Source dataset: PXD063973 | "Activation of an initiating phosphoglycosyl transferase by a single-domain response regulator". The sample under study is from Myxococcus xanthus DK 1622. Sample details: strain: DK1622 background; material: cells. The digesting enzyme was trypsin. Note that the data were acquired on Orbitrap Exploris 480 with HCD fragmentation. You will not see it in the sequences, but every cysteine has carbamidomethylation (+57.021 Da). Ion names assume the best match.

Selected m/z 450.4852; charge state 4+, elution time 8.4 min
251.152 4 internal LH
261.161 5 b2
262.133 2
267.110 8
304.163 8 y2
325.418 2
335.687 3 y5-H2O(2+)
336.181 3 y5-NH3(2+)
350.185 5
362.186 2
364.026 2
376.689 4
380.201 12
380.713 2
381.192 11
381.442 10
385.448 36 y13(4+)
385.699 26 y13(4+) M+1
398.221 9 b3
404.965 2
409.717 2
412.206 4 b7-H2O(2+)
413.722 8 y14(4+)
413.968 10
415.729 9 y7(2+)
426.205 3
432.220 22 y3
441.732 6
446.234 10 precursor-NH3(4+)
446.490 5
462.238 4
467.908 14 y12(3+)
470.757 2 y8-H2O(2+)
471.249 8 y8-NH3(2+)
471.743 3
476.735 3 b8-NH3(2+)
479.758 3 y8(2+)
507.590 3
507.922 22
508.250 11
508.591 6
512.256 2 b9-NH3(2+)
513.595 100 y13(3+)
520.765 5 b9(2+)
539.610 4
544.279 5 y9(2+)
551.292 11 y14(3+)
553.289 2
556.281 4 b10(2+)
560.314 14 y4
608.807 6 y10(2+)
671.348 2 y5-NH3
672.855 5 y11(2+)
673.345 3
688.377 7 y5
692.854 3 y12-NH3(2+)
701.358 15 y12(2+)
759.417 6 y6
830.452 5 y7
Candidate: FLHGKEEQAAQKQER, probability 0.99
Monoisotopic mass: 1797.9122 Da
Precursor mass error: -0.3 ppm
Share of listed intensity explained: 71%
Cleavages seen: 13 of 14
Species: Myxococcus xanthus
Neutral mass: 1797.912 Da